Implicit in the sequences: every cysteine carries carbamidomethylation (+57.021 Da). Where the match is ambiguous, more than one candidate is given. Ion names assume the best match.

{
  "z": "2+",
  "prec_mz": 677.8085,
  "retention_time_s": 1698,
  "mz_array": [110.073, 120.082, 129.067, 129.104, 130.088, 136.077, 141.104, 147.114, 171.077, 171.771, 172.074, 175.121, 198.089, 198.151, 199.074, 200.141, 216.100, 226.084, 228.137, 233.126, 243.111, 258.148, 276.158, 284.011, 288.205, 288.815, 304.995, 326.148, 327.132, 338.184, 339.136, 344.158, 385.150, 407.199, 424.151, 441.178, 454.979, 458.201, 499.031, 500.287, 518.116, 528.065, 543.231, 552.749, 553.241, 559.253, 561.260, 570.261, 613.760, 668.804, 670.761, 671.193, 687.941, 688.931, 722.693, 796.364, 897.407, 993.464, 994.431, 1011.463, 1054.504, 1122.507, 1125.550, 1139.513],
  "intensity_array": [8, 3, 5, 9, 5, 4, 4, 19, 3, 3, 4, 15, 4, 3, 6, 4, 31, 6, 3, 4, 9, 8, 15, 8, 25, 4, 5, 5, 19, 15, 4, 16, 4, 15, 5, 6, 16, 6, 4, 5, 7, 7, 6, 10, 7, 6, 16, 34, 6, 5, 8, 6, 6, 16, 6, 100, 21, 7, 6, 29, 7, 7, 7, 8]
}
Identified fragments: 147.114: y1 +K; 276.158: y2 +E; 796.364: y6; 897.407: y7 +T; 1011.463: y8 +N; 1139.513: y9 +Q; 570.261: y9^2+; 216.100: b2 +TN; 344.158: b3 +Q; 458.201: b4 +N; 559.253: b5 +T; 129.104: y1-H2O; 130.088: y1-NH3; 258.148: y2-H2O; 993.464: y8-H2O; 994.431: y8-NH3; 1122.507: y9-NH3; 561.260: y9-H2O^2+; 198.089: b2-H2O; 199.074: b2-NH3; 326.148: b3-H2O; 327.132: b3-NH3; 441.178: b4-NH3; 668.804: precursor-H2O^2+; 243.111: internal NQ; 136.077: Imm-Y
Candidate: TNQNTN(+0.98)EYLEK
Match confidence: probable, 90%
Mods: deamidation on N6; Molecular formula: C56H87N15O24; Mass error: -1.8 ppm; Share of listed intensity explained: 59%

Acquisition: The sample analysed here came from Homo sapiens. Dissociation method: HCD.